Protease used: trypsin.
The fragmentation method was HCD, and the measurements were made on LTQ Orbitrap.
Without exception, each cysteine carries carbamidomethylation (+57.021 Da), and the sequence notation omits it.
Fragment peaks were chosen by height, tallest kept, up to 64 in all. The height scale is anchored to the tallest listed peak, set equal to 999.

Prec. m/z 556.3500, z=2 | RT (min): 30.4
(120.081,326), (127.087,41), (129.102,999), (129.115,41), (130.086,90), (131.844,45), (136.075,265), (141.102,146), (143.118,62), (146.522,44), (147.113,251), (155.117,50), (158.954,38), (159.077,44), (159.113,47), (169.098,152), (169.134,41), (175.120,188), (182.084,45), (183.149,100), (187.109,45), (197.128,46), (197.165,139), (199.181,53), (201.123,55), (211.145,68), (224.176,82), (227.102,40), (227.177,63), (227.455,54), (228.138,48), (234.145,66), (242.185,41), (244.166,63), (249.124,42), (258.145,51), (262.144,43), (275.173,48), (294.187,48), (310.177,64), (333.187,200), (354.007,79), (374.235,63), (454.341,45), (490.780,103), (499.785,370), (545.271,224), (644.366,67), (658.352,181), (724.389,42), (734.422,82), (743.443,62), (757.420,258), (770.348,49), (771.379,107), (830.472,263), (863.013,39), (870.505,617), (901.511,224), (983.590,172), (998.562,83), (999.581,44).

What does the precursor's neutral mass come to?
From (m/z − 1.00728) × 2 we get 1110.685 Da.

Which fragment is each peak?
- 175.120: y1 +R
- 333.187: y3 +GT
- 545.271: y5 +PD
- 658.352: y6 +L
- 757.420: y7 +V
- 870.505: y8 +I
- 983.590: y9 +I
- 242.185: b2 +KI
- 454.341: b4 +IV
- 224.176: b2-H2O
- 129.115: Imm-R

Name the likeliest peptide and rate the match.
1) KIIVLPDGTR [99%]

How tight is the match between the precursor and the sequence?
From the calculated m/z, 556.3453, an error of +8.4 ppm follows.

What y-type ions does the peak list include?
y1, y3, y5, y6, y7, y8 and y9.

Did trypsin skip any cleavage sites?
The enzyme failed to cut after K1, giving a count of 1.